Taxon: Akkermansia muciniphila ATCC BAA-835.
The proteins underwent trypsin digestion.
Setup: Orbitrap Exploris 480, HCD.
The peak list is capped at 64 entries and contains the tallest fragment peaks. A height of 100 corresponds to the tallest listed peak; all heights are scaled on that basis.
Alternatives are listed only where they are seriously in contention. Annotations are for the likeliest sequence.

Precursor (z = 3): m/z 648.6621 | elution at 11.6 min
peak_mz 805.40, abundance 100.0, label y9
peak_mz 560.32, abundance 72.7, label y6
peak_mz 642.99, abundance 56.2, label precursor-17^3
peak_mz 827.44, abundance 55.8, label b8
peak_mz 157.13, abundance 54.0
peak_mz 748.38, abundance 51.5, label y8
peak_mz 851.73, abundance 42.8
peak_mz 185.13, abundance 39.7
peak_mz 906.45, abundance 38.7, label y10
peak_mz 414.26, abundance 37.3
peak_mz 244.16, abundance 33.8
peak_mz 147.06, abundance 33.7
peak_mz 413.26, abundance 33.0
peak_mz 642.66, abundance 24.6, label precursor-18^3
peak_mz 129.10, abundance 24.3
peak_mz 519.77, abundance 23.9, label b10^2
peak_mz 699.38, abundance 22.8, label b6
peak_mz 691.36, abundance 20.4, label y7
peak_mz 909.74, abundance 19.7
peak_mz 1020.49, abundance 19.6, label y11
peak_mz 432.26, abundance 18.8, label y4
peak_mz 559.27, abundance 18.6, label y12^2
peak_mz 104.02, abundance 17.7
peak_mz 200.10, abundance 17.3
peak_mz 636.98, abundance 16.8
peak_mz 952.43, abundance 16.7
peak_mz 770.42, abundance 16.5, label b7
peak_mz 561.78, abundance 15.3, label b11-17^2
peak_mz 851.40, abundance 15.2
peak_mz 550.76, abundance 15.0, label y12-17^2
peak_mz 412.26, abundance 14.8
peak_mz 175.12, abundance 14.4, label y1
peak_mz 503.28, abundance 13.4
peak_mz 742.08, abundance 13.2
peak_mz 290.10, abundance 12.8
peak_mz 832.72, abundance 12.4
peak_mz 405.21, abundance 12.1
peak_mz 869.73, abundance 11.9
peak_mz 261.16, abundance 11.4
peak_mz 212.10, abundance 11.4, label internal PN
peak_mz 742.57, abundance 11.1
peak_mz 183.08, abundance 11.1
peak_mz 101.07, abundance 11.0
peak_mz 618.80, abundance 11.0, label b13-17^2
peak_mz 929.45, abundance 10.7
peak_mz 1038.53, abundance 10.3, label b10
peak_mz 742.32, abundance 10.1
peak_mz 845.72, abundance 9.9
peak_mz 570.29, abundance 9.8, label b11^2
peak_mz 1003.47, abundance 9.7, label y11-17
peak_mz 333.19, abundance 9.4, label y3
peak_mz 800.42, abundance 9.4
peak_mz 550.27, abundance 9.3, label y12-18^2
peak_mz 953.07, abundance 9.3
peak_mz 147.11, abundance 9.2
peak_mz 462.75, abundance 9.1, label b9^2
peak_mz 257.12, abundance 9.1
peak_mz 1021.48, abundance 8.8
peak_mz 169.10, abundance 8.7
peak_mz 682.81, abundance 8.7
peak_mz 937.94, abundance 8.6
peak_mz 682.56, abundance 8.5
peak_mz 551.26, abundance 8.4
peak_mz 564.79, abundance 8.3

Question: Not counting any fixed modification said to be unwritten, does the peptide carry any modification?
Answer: Modifications to report: none.

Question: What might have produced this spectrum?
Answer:
* RLKEGDAGPNTGGMGAVASR (99%)

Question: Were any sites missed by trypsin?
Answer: Missed sites: 2, after R1 and K3.

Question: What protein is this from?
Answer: Phosphoribosylamine--glycine ligase (purD, B2UN65), residues 212 to 231.

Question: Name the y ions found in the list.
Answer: y1, y3, y4, y6, y7, y8, y9, y10, y11 and y12.

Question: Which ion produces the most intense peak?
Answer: m/z 805.40: y9, the last 9 residues (GGMGAVASR), charge 1+.